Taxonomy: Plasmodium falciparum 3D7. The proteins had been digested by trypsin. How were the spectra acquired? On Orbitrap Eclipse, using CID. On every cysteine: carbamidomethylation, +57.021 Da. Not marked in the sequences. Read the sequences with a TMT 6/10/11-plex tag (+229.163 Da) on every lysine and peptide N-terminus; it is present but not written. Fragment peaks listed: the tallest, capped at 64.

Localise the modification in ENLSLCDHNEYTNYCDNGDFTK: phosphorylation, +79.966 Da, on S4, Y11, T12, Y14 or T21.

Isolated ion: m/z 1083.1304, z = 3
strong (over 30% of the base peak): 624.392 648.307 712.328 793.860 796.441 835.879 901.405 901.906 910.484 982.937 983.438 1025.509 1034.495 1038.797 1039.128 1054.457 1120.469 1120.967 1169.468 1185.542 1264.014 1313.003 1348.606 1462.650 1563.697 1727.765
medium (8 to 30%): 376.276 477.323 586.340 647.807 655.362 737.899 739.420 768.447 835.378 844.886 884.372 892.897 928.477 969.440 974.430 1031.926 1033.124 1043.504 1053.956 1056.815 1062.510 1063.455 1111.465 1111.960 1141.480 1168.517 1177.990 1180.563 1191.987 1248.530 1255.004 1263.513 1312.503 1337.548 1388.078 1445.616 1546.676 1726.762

Site assignment: S4 (ENLS(+79.97)LCDHNEYTNYCDNGDFTK). Looking at y15++ at 1053.956, b7 at 1141.480 and y12 at 1726.762, the match is with S4, not with Y11. S4 accounts for y15++ at 1053.956, y11 at 1563.697 and y12 at 1726.762, which T12 cannot do. The modification must be on S4, not on Y14, to fit y9 at 1348.606, y10 at 1462.650 and y11 at 1563.697.

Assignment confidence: almost certain, 99%
Annotated peaks: {"y1": 376.276, "y2": 477.323, "b3": 586.340, "y3": 624.392, "b9-H3PO4++": 647.807, "b9-H3PO4++ M+1": 648.307, "b4-H3PO4": 655.362, "b10-H3PO4++": 712.328, "y4": 739.420, "b5-H3PO4": 768.447, "b11-H3PO4++": 793.860, "y5": 796.441, "b12-H2O++": 884.372, "b13-H3PO4++": 901.405, "b13-H3PO4++ M+1": 901.906, "y6": 910.484, "b6-H3PO4": 928.477, "b14-H3PO4++": 982.937, "b14-H3PO4++ M+1": 983.438, "y7": 1025.509, "b14++": 1031.926, "b7-H3PO4": 1043.504, "y15++": 1053.956, "y15++ M+1": 1054.457, "y16++": 1111.465, "y16++ M+1": 1111.960, "b16-H3PO4++": 1120.469, "b16-H3PO4++ M+1": 1120.967, "b7": 1141.480, "y8-NH3": 1168.517, "b8-H3PO4": 1180.563, "y8": 1185.542, "b19-H3PO4++": 1263.513, "b19-H3PO4++ M+1": 1264.014, "b19++": 1312.503, "b19++ M+1": 1313.003, "y9": 1348.606, "y20++": 1388.078, "y10-NH3": 1445.616, "y10": 1462.650, "y11-NH3": 1546.676, "y11": 1563.697, "y12": 1726.762, "y12 M+1": 1727.765}